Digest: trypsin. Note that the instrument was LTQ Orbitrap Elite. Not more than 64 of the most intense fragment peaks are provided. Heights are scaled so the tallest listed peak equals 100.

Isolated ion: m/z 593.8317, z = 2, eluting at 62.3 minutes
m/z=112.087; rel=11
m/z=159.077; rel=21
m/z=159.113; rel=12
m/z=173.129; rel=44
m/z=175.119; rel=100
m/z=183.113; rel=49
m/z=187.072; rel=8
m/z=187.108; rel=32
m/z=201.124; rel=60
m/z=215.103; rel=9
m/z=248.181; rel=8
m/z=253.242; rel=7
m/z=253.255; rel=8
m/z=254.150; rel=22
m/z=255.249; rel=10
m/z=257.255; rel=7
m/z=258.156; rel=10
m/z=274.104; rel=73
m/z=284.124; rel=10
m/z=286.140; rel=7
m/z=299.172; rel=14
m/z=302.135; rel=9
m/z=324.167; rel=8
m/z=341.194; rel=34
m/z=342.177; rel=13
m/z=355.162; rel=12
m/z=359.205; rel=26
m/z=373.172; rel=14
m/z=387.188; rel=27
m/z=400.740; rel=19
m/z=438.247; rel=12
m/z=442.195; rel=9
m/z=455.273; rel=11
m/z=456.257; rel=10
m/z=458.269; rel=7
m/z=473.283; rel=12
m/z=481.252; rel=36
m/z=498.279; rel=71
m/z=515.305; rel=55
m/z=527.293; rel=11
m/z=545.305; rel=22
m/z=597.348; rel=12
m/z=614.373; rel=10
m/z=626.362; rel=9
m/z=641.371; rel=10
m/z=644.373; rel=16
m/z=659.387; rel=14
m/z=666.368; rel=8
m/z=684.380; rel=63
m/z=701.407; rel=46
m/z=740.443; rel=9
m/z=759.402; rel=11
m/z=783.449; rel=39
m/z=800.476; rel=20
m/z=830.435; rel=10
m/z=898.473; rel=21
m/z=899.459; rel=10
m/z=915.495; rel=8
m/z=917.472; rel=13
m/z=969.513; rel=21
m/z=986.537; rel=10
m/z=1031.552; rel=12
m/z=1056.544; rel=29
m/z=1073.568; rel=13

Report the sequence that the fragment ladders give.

The neutral mass is 1185.649 Da for the 2+ precursor at m/z 593.8317.

With water plus a proton (19.018) as the starting point, the y ladder from the C-terminus reads:
y1 175.119: +156.101 = R
y? 515.305: +340.186 = a gap that this step does not resolve
y? 614.373: +99.068 = V
y? 701.407: +87.034 = S
y? 800.476: +99.069 = V
y? 915.495: +115.019 = D
y? 986.537: +71.042 = A
y? 1073.568: +87.031 = S
The whole peptide (MH+) lies 113.09 above the last y ion, matching L/I

b ladder, starting at 1.007 for a proton, read from the N-terminus:
b2 201.124: +200.117 = possibly L/I + S, or T + V
b? 387.188: +186.064 = possibly W, or A + D, or E + G

Together the steps give LSADVSV[340.186 Da]R, with each open stretch written as its mass. Mass does not tell L from I, so L stands for either.

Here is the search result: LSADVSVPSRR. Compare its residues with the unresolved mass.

340.186: PSR, 340.186 by calculation
Total: 1185.647 Da calculated, 1185.649 Da from the precursor.

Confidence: almost certain
Peak assignments:
175.12	y1
274.10	internal SAD
498.28	y4-17
684.38	y6-17
201.12	b2
515.31	y4
183.11	b2-18
701.41	y6
173.13	a2
783.45	y7-17
341.19	internal PSR
187.11	internal VS
1056.54	y10-17
387.19	b4
254.15	b3-18
969.51	y9-17
159.08	internal SA
898.47	y8-17
800.48	y7
400.74	y7^2
373.17	internal SADV
1073.57	y10
597.35	y5-17
159.11	internal VS-28
112.09	imm. R-17
614.37	y5
986.54	y9
284.12	internal DVS-18
302.14	internal DVS
215.10	internal DV
915.50	y8
187.07	internal AD
286.14	internal ADV